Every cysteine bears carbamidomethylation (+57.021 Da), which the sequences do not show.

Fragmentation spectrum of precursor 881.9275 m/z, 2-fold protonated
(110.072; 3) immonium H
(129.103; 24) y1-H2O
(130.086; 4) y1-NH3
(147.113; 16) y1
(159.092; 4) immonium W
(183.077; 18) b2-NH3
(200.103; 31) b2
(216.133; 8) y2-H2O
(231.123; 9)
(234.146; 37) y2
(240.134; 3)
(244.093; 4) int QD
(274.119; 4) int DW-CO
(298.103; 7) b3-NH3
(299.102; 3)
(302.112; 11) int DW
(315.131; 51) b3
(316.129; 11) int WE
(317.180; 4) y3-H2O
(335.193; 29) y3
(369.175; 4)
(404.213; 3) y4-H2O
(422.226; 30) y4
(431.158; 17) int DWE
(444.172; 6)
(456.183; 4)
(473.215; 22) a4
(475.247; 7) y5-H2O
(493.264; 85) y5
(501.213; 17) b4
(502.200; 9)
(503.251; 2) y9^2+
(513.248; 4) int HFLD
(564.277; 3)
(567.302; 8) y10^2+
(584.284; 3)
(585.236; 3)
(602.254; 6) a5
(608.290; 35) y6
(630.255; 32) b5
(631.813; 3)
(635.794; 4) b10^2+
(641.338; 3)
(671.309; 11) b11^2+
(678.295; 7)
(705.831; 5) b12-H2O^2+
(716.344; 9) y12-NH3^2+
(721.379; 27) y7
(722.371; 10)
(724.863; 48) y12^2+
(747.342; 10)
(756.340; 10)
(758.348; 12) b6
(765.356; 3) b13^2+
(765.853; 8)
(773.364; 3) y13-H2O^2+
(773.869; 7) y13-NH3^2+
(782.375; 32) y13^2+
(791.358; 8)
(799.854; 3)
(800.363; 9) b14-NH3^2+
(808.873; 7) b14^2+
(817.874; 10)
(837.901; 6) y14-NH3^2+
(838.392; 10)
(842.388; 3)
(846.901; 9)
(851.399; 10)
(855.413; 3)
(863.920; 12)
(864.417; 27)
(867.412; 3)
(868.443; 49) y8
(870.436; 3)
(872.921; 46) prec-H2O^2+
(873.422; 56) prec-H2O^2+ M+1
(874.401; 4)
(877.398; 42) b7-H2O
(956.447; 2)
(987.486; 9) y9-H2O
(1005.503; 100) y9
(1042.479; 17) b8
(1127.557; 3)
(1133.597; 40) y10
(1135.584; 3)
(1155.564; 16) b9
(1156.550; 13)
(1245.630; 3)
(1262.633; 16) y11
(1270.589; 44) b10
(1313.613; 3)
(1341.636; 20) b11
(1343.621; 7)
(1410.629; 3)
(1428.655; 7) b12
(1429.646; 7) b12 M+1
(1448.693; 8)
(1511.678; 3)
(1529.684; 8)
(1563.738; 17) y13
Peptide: AQDWEKHFLDASTSK [secure, 99%]
Modified residues: none
Elemental formula: C78H115N21O26
Monoisotopic mass: 1761.8322 Da
Precursor error: +4.7 ppm
Protein match: Calreticulin-3 (CALR3, Q96L12)
Order taken from the database: A1-Q2

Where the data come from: Sample: Homo sapiens. Peptides were produced with trypsin as the protease. Fragmented using HCD.